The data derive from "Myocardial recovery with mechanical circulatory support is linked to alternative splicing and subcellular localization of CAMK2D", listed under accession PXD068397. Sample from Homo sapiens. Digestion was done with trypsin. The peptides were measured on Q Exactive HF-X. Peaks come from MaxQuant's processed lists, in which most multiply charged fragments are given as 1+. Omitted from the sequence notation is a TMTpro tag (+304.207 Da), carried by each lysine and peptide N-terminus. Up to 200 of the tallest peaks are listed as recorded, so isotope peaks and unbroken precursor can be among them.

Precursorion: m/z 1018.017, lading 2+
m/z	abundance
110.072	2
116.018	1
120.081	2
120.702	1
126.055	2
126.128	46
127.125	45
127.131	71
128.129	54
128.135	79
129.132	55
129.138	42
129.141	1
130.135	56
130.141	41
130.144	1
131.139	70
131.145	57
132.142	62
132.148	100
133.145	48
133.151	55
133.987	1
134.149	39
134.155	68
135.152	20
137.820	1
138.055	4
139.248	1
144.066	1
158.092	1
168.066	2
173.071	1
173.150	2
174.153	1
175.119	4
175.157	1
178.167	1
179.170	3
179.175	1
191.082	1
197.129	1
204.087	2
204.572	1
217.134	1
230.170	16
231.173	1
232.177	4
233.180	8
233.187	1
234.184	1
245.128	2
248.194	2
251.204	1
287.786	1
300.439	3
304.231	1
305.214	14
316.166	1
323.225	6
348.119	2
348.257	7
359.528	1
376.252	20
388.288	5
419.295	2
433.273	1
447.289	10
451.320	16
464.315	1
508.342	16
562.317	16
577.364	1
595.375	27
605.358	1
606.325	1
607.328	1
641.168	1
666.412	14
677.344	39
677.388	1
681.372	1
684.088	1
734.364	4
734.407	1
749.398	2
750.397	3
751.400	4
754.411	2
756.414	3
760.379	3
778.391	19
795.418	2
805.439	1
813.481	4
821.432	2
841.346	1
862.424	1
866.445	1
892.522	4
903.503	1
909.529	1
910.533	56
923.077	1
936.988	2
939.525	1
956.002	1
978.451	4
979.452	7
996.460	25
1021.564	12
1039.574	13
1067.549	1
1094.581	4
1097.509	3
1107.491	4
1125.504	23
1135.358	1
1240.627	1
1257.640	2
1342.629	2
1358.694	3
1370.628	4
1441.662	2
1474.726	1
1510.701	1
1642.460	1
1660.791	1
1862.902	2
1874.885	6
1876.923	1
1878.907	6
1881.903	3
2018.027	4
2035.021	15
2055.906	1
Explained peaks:
  120.08 Imm-F
  126.13 reporter ion
  127.13 reporter ion
  127.13 reporter ion
  128.13 reporter ion
  128.14 reporter ion
  129.13 reporter ion
  129.14 reporter ion
  129.14 reporter ion
  130.14 reporter ion
  130.14 reporter ion
  130.14 reporter ion
  131.14 reporter ion
  131.15 reporter ion
  132.14 reporter ion
  132.15 reporter ion
  133.15 reporter ion
  133.15 reporter ion
  134.15 reporter ion
  134.16 reporter ion
  135.15 reporter ion
  217.13 internal PF-CO
  245.13 internal PF
  305.21 cleaved tag
  316.17 internal PFA
  348.12 internal W(diox)E
  348.26 a1
  376.25 b1
  419.30 a2
  447.29 b2
  451.32 y1
  508.34 y2
  562.32 b3
  577.36 y3-H2O
  595.38 y3
  666.41 y4
  677.34 b4
  750.40 a5
  760.38 b5-H2O
  778.39 b5
  813.48 y5
  892.52 y6-H2O
  910.53 y6
  978.45 b6-H2O
  996.46 b6
  1021.56 y7-H2O
  1039.57 y7
  1097.51 a7
  1107.49 b7-H2O
  1125.50 b7
  1240.63 y8-NH3
  1257.64 y8
  1358.69 y9
  2035.02 precursor
Suggested sequence: AADDTW(diox)EPFASGK (confidence 0.90)
Modified residues: dioxidation on W6
Calculated mass: 2034.0191 Da
Intensity explained: 89%
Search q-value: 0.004
From protein: Transthyretin (TTR, P02766)
Precursor neutral mass: 2034.019 Da